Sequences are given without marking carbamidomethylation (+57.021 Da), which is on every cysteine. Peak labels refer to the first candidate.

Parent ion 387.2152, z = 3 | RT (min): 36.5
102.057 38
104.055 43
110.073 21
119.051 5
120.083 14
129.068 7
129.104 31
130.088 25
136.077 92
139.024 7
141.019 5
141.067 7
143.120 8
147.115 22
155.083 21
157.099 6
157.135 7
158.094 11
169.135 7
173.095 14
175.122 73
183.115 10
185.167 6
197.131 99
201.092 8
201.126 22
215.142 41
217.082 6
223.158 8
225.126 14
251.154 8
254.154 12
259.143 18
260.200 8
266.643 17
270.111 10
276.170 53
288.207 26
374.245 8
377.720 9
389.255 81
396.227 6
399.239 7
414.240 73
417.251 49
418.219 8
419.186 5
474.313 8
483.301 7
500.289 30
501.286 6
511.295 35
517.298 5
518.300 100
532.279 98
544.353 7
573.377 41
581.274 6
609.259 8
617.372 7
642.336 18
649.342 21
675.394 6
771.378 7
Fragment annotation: immonium E 102.057 | immonium M 104.055 | y1-NH3+ 158.094 | y1+ 175.122 | y2-NH3+ 259.143 | int. DGP 270.111 | y2+ 276.170 | y3+ 389.255 | b4-H2O+ 396.227 | b4+ 414.240 | a5+ 483.301 | y4-H2O+ 500.289 | b5+ 511.295 | y4+ 518.300 | b6+ 642.336 | y5+ 649.342 | b7+ 771.378
Assignment: KLDGPMEITR (confident, 99%)
Monoisotopic mass: 1158.6067 Da; Precursor error: +14.7 ppm; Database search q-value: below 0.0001; Protein: asparagine synthase (glutamine-hydrolyzing) (asnB, A0AAW8RFJ6); Species: Carnobacterium divergens; Measured neutral mass: 1158.624 Da; Residues the ladder does not order: K1-G4

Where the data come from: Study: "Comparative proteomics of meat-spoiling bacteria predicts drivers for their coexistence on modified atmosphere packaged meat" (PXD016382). Sample details: material: bacterial cells; medium: meat simulation medium; time: exponential growth phase. Digestion enzyme: trypsin. Instrument: Q Exactive HF-X; fragmentation: HCD.